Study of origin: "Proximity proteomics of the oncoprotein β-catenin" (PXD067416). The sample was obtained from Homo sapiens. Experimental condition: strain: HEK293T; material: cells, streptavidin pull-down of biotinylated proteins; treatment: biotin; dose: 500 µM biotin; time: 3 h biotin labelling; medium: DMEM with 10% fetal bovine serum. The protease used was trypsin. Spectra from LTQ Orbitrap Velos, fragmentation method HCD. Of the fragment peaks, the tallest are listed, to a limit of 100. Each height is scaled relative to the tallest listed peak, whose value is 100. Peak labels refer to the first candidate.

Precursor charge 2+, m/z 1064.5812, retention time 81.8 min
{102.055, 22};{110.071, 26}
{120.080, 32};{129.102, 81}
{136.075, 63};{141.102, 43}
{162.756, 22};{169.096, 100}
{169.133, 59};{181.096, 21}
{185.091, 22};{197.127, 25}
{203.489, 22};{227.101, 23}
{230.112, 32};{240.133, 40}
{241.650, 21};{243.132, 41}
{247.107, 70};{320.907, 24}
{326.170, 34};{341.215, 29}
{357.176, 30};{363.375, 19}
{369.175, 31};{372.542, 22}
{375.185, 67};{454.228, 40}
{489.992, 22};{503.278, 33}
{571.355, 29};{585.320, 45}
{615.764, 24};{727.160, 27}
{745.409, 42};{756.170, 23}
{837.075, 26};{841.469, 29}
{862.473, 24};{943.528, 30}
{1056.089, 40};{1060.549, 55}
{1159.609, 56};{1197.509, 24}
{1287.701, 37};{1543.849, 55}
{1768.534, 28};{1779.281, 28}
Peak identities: {"129.10": "y(1)-H2O", "1159.61": "y(10)", "1060.55": "y(9)", "1543.85": "y(13)", "585.32": "b(5)", "745.41": "y(6)", "243.13": "b(2)", "454.23": "b(4)-H2O", "1056.09": "p-NH3²⁺", "1287.70": "y(11)", "326.17": "b(3)-H2O", "503.28": "y(4)", "943.53": "y(16)²⁺", "357.18": "internal-LEN", "841.47": "b(7)", "102.06": "a(1)"}
Interpretation: ELTQIKQKVDSLLENLEK (90%)
PTMs: none | Elemental formula: C93H162N24O32 | Error: -14.5 ppm | Backbone bonds with an ion: 7 of 17 | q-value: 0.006 | Neutral mass: 2127.148 Da